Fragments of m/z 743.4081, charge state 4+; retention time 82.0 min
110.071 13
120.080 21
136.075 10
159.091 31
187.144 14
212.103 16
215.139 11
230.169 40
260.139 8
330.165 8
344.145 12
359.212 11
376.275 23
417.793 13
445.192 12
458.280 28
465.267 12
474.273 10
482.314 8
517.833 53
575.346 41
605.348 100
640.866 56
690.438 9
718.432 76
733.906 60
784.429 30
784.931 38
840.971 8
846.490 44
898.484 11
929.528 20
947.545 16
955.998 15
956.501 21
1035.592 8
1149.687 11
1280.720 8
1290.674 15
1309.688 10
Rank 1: [TMT6plex]-EVFIQTLDDLTWMDAETK[TMT6plex]K[TMT6plex]
Confidence: 99%
Alternative assignments: none close
Elemental formula: C126[13C]12H219N26[15N]3O40S
Calculated mass: 2969.6028 Da
Precursor error: +0.2 ppm
Backbone bonds with an ion: 17 of 18
Protein: Neprilysin (Mme, Q61391)
Taxon: Mus musculus
Assignments:
- 120.08: imm(F)
- 159.09: imm(W)
- 187.14: internal-TL-CO
- 215.14: internal-TL
- 230.17: cleaved tag
- 330.17: internal-TLD
- 344.15: internal-LDD
- 359.21: b1
- 376.28: y1
- 417.79: y3²⁺
- 445.19: internal-TLDD
- 458.28: b2
- 482.31: y4²⁺
- 517.83: y5²⁺
- 575.35: y6²⁺
- 605.35: b3
- 640.87: y7²⁺
- 690.44: a4
- 718.43: b4
- 733.91: y8²⁺
- 784.43: y9²⁺
- 784.93: y9²⁺ iso1
- 840.97: y10²⁺
- 846.49: b5
- 898.48: y11²⁺
- 929.53: b6-H2O
- 947.55: b6
- 956.00: y12²⁺
- 956.50: y12²⁺ iso1
- 1149.69: y6
- 1280.72: y7
- 1290.67: b9

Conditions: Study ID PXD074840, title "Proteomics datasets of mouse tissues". The specimen is from Mus musculus. Sample conditions: strain: C57BL/6N; sex: male and female mixed in TMT set. The peptides come from proteins digested with trypsin. Measured on Orbitrap Exploris 240 (HCD).